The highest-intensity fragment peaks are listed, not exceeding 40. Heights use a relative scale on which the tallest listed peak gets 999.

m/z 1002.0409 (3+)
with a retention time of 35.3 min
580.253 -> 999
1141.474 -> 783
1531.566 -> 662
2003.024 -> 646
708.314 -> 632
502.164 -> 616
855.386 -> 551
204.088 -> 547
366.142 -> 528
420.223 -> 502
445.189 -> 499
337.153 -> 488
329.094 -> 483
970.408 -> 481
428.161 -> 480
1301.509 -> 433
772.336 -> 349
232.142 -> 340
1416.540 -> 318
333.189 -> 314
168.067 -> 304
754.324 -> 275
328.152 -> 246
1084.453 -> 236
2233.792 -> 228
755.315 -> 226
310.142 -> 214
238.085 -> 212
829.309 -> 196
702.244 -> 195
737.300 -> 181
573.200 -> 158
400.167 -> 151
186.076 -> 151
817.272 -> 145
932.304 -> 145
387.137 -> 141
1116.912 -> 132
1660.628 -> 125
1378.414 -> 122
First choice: (cam)-QC(cam)VPTEPC(cam)EDAEDDC(cam)GNDFQC(cam)STGR
Match probability: 0.45
Precursor neutral mass: 3003.101 Da
Peak labels:
580.253 -> 999 y5
1141.474 -> 783 y10
1531.566 -> 662 y13
2003.024 -> 646 unassigned
708.314 -> 632 y6
502.164 -> 616 internal-PC(cam)ED
855.386 -> 551 y7
204.088 -> 547 unassigned
366.142 -> 528 unassigned
420.223 -> 502 y4
445.189 -> 499 b3
337.153 -> 488 unassigned
329.094 -> 483 b2-NH3
970.408 -> 481 y8
428.161 -> 480 b3-NH3
1301.509 -> 433 y11
772.336 -> 349 b6
232.142 -> 340 y2
1416.540 -> 318 y12
333.189 -> 314 y3
168.067 -> 304 unassigned
754.324 -> 275 b6-H2O
328.152 -> 246 internal-PTE
1084.453 -> 236 y9
2233.792 -> 228 unassigned
755.315 -> 226 b6-NH3
310.142 -> 214 internal-PTE-H2O
238.085 -> 212 unassigned
829.309 -> 196 unassigned
702.244 -> 195 internal-PC(cam)EDAE
737.300 -> 181 unassigned
573.200 -> 158 internal-PC(cam)EDA
400.167 -> 151 unassigned
186.076 -> 151 unassigned
817.272 -> 145 unassigned
932.304 -> 145 unassigned
387.137 -> 141 internal-EPC(cam)
1116.912 -> 132 y19 2+
1660.628 -> 125 y14
1378.414 -> 122 unassigned

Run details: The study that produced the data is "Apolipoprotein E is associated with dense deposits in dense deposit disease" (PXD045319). The material is from Homo sapiens. Conditions of this sample: material: laser-microdissected glomeruli (FFPE kidney biopsy); clinical group: C3 glomerulonephritis. The peptides come from proteins digested with trypsin.